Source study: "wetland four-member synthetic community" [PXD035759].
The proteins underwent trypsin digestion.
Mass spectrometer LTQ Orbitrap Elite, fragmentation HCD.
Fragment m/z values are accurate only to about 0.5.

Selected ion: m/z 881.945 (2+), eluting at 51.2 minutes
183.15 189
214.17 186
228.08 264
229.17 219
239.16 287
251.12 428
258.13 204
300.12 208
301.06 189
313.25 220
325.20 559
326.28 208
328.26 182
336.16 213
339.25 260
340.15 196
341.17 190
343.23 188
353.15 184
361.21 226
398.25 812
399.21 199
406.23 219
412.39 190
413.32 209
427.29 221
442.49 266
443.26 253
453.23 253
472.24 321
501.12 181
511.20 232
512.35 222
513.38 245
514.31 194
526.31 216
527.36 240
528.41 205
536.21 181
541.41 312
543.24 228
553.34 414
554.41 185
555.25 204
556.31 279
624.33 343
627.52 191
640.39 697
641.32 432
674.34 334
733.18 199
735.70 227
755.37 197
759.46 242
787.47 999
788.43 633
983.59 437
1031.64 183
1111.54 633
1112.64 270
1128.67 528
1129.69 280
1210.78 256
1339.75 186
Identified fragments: 239.16 (y(2) +GY), 353.15 (y(3) +N), 553.34 (y(5) +EA), 251.12 (b(2) +IH), 398.25 (b(3) +F), 511.20 (b(4) +I), 640.39 (b(5) +E), 787.47 (b(6) +F), 983.59 (b(8) +PV), 1111.54 (b(9) +Q), 556.31 (b(9)²⁺), 1210.78 (b(10) +V), 1339.75 (b(11) +E), 336.16 (y(3)-NH3), 406.23 (y(4)-H2O), 536.21 (y(5)-NH3), 759.46 (a(6)), 399.21 (b(3)+i), 554.41 (y(5)+i), 788.43 (b(6)+i), 1112.64 (b(9)+i)
Best hit: IHFIEFPVQVEANGY [confident]
Modified residues: none | Calculated monoisotopic mass: 1761.8726 Da | Matched intensity: 43% | Bonds covered: 11 of 14 | Source protein: cellulase (Ccel_2162, B8I471) | Position in protein: 394-408 | Species: Ruminiclostridium cellulolyticum | Cleavage: one end was not made by the enzyme | Order not fixed by the main ion series: I1-H2, P7-V8, G14-Y15